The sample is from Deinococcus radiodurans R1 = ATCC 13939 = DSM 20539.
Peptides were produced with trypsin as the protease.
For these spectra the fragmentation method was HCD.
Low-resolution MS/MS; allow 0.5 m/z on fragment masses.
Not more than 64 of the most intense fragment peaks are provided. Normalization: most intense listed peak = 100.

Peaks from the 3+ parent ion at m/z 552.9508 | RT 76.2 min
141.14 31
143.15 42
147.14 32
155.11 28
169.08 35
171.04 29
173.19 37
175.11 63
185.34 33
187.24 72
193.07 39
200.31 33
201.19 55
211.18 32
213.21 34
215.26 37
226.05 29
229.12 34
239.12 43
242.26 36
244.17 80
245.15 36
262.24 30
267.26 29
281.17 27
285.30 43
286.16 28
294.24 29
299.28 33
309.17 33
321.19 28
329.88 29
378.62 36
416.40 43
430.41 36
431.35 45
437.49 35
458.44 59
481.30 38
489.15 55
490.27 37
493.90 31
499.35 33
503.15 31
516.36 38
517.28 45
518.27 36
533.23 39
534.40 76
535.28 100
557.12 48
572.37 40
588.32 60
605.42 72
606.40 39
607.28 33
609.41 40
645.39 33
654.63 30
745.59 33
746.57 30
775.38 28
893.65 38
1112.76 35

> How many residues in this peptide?
Residues: 15.

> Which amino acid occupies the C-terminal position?
Lysine [K].

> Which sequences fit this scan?
ADFNPPLAGETLHFK (confidence 99%)

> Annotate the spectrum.
y1: 147.14
y2: 294.24
b7^2: 378.62
y7^2: 416.40
y3: 431.35
y10^2 or b11^2: 557.12
y11^2: 605.42
y5: 645.39
y10: 1112.76

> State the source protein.
Peptidyl-prolyl cis-trans isomerase (DR_2464, Q9RRM4), residues 117 to 131.

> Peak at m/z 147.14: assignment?
At m/z 147.14 the ion is y1, which denotes the last residue (K), charge 1+.

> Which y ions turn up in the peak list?
y1, y2, y3, y5, y7, y10 and y11.